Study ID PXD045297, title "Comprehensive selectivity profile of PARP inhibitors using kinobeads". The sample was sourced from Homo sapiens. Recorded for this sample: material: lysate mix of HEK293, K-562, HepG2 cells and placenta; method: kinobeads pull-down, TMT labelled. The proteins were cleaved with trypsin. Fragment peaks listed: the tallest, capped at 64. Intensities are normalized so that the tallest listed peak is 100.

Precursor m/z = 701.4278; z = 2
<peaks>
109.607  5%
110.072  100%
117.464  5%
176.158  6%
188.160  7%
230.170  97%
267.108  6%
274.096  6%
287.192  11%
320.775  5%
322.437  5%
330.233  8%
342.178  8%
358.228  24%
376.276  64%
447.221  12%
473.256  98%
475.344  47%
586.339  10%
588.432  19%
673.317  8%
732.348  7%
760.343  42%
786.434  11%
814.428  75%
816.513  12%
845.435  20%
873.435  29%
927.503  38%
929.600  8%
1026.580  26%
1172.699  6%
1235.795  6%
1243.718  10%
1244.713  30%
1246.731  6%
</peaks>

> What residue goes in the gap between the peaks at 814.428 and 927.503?
Delta = 113.075; match: leucine or isoleucine (L/I) (residue mass 113.084).

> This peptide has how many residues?
Residues: 9.

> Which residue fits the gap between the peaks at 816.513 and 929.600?
The separation is 113.087, consistent with leucine or isoleucine (L/I) at residue mass 113.084.

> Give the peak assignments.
{"whole tag": 230.17, "b1": 287.19, "a2": 330.23, "int. LNN": 342.18, "b2": 358.23, "y1": 376.28, "b3": 473.26, "y2": 475.34, "b4": 586.34, "y3": 588.43, "a6": 786.43, "b6": 814.43, "y5": 816.51, "b7": 927.50, "y6": 929.60, "b8": 1026.58}

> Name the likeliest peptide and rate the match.
(tmt)-GADLNNIVK(tmt), probability 0.99

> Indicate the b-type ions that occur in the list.
b1, b2, b3, b4, b6, b7 and b8.

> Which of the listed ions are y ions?
y1, y2, y3, y5 and y6.